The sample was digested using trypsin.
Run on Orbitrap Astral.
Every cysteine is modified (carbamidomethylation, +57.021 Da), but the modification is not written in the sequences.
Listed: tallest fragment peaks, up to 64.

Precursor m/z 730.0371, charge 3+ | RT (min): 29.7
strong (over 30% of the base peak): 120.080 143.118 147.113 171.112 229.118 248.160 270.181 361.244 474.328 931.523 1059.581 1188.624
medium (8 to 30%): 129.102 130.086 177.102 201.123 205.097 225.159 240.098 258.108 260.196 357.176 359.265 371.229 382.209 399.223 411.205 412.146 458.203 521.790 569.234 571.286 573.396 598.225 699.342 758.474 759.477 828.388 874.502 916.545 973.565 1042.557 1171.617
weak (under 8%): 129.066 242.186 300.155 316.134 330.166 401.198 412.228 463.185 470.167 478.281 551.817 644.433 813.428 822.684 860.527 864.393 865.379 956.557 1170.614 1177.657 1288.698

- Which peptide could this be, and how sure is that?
  IDTVM[Oxidation]SNSFGFGGTNATLVLK
Conf.: 85%
Other contenders: LDTVM[Oxidation]SNSFGFGGTNATLVLK (15%)

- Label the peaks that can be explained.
  120.080 [imm F], 129.102 [y(1)-H2O], 130.086 [y(1)-NH3], 147.113 [y(1)], 201.123 [a(2)], 229.118 [b(2)], 242.186 [y(2)-H2O], 260.196 [y(2)], 330.166 [b(3)], 359.265 [y(3)], 371.229 [y(7)-NH3^2], 463.185 [int DTVM[Oxidation]], 478.281 [y(10)-H2O^2], 551.817 [y(11)-H2O^2], 573.396 [y(5)], 644.433 [y(6)], 758.474 [y(7)], 916.545 [y(9)], 973.565 [y(10)], 1177.657 [y(12)]
Probably co-isolated: GLVEQGDWVILTK (2+, m/z 729.40): 171.112 [b(2)], 248.160 [y(2)], 270.181 [b(3)], 361.244 [y(3)], 399.223 [b(4)], 474.328 [y(4)], 759.477 [y(6)], 874.502 [y(7)], 931.523 [y(8)], 1059.581 [y(9)], 1188.624 [y(10)]